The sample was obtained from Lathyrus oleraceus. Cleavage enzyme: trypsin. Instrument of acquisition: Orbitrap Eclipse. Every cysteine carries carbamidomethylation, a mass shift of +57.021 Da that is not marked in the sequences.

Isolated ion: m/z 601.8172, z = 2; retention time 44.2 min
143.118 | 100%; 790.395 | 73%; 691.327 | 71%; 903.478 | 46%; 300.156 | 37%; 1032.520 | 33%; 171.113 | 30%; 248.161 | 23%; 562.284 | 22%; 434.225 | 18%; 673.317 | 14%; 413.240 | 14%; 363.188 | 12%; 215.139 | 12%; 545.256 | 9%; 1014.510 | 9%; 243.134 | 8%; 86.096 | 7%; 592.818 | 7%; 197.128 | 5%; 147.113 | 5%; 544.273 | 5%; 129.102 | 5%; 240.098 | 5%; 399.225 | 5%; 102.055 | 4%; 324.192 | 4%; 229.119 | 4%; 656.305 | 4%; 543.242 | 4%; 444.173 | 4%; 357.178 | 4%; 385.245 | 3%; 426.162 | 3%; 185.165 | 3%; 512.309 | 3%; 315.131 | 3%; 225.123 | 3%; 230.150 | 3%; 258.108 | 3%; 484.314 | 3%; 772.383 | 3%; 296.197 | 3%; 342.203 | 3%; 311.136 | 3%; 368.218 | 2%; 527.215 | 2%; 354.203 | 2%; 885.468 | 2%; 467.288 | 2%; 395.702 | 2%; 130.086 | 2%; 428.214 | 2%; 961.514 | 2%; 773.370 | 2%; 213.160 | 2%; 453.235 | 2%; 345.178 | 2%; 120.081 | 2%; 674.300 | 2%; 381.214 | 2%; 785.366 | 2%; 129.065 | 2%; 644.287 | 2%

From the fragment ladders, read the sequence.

The precursor is at m/z 601.8172, its charge is 2+, and its neutral mass is 1201.620 Da.

y fragments, read from the C-terminus, starting with one water and one proton (19.018):
y1 147.113: +128.095 = K
y2 248.161: +101.048 = T
y3 363.188: +115.027 = D
y4 434.225: +71.037 = A
y5 562.284: +128.059 = Q
y6 691.327: +129.043 = E
y7 790.395: +99.068 = V
y8 903.478: +113.083 = L/I
y9 1032.520: +129.042 = E
Interval from the last y ion to the full peptide (MH+): 170.11 = perhaps A + V, or G + L/I (order unknown)

b ladder, read from the N-terminal end, beginning with a proton (1.007):
b2 171.113: +170.106 = perhaps A + V, or G + L/I (order unknown)
b3 300.156: +129.043 = E
b4 413.240: +113.084 = L/I
b5 512.309: +99.069 = V

Reading, N- to C-terminus: <gap 170.106>ELVEQADTK (unresolved stretches are given as masses). I and L are not distinguished.

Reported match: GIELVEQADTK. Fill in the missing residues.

170.106 = GI (calculated 170.106)
Peptide mass: 1201.619 Da (calculated).

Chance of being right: 99%
Annotated peaks:
143.118	a2
790.395	y7
691.327	y6
903.478	y8
300.156	b3
1032.520	y9
171.113	b2
248.161	y2
562.284	y5
434.225	y4
673.317	y6-H2O
413.240	b4
363.188	y3
215.139	IE-CO internal
545.256	y5-NH3
1014.510	y9-H2O
243.134	IE internal
86.096	Imm-L/I
592.818	precursor-H2O++
147.113	y1
544.273	y5-H2O
129.102	y1-H2O
240.098	EQ-H2O internal
102.055	Imm-E
324.192	ELV-H2O internal
229.119	VE internal
444.173	EQAD internal
357.178	VEQ internal
385.245	a4
185.165	LV-CO internal
512.309	b5
315.131	QAD internal
225.123	IE-H2O internal
230.150	y2-H2O
258.108	EQ internal
484.314	a5
772.383	y7-H2O
342.203	ELV internal
885.468	y8-H2O
395.702	y7++
130.086	y1-NH3
428.214	VEQA internal
773.370	y7-NH3
213.160	LV internal
345.178	y3-H2O
674.300	y6-NH3